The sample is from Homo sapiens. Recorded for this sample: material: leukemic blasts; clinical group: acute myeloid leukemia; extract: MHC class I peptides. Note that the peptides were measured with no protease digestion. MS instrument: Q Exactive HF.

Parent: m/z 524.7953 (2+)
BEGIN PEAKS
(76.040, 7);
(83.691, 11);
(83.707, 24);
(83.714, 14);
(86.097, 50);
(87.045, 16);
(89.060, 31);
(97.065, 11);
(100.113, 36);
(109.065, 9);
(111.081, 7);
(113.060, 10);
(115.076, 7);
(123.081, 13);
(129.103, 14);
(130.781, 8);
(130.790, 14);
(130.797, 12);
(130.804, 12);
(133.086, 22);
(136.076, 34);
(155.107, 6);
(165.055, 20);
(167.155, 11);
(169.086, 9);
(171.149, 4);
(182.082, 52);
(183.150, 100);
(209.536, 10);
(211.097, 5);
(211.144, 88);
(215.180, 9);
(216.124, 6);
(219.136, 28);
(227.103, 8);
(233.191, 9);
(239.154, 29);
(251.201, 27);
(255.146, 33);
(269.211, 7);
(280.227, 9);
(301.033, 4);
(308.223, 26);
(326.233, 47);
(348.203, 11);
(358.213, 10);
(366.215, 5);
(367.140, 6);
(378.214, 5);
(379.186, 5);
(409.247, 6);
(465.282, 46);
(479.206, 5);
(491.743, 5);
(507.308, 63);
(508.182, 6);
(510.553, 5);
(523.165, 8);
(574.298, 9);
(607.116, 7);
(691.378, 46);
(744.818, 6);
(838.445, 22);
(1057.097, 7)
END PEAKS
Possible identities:
- PLFPEPLHV - 95%
Modified residues: none
Molecular formula: C52H77N11O12
Calculated monoisotopic mass: 1047.5753 Da
Precursor mass error: +0.7 ppm
Share of listed intensity explained: 35%
Backbone bonds with an ion: 4 of 8
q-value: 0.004
Protein match: DNA (cytosine-5)-methyltransferase 1 (DNMT1, P26358)
Protein's organism: Homo sapiens
Annotation:
BEGIN PEAKS
(76.040, 7) unknown;
(83.691, 11) unknown;
(83.707, 24) unknown;
(83.714, 14) unknown;
(86.097, 50) Imm-L/I;
(87.045, 16) unknown;
(89.060, 31) unknown;
(97.065, 11) unknown;
(100.113, 36) unknown;
(109.065, 9) unknown;
(111.081, 7) unknown;
(113.060, 10) unknown;
(115.076, 7) unknown;
(123.081, 13) unknown;
(129.103, 14) unknown;
(130.781, 8) unknown;
(130.790, 14) unknown;
(130.797, 12) unknown;
(130.804, 12) unknown;
(133.086, 22) unknown;
(136.076, 34) unknown;
(155.107, 6) unknown;
(165.055, 20) unknown;
(167.155, 11) unknown;
(169.086, 9) unknown;
(171.149, 4) unknown;
(182.082, 52) unknown;
(183.150, 100) a2;
(209.536, 10) unknown;
(211.097, 5) unknown;
(211.144, 88) b2;
(215.180, 9) unknown;
(216.124, 6) unknown;
(219.136, 28) unknown;
(227.103, 8) unknown;
(233.191, 9) unknown;
(239.154, 29) unknown;
(251.201, 27) unknown;
(255.146, 33) y2;
(269.211, 7) unknown;
(280.227, 9) unknown;
(301.033, 4) unknown;
(308.223, 26) unknown;
(326.233, 47) unknown;
(348.203, 11) int PLH;
(358.213, 10) b3;
(366.215, 5) unknown;
(367.140, 6) unknown;
(378.214, 5) unknown;
(379.186, 5) unknown;
(409.247, 6) unknown;
(465.282, 46) y4;
(479.206, 5) unknown;
(491.743, 5) unknown;
(507.308, 63) unknown;
(508.182, 6) unknown;
(510.553, 5) unknown;
(523.165, 8) unknown;
(574.298, 9) int PEPLH;
(607.116, 7) unknown;
(691.378, 46) y6;
(744.818, 6) unknown;
(838.445, 22) y7;
(1057.097, 7) unknown
END PEAKS